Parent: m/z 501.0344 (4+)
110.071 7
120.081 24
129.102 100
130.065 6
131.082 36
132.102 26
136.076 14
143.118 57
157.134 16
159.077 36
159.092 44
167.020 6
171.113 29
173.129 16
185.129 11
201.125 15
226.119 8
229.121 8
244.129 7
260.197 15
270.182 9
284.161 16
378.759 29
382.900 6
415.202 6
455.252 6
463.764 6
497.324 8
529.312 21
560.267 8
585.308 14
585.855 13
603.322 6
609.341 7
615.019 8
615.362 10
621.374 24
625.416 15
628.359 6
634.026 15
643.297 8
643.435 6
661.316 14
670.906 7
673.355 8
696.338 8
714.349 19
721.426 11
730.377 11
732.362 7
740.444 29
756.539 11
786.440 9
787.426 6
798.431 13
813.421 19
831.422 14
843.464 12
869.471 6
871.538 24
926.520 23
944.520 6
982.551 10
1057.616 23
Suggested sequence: TGSADKTVALWDLRNLKL [firm]
Modifications: none; Chemical formula: C89H149N25O27; Theoretical neutral mass: 2000.1055 Da; Precursor mass error: +1.5 ppm; Matched intensity: 52%; Bonds covered: 11 of 17; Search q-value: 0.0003; Order not shown by the fragments: S3-K6, L13-L16
Fragment assignments:
143.12,int VA-CO
159.09,imm(W)
159.08,b2+
131.08,a2+
171.11,int VA
378.76,y6++
132.10,y1+
621.37,y10++
871.54,y7+
1057.62,y8+
529.31,y8++
173.13,int TV-CO
157.13,int AL-CO
260.20,y2+
201.13,int TV
634.03,y17+++
831.42,b9+
661.32,b7+
585.86,y9++
721.43,y12++
185.13,int AL
229.12,int DL
560.27,b6+
615.02,y16+++
670.91,y11++
244.13,int DK

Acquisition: Organisms in this study: Escherichia coli and Homo sapiens. Sample conditions: strain: A549; material: cells. No protease was added before measurement. Instrument: Orbitrap Exploris 480; fragmentation: HCD.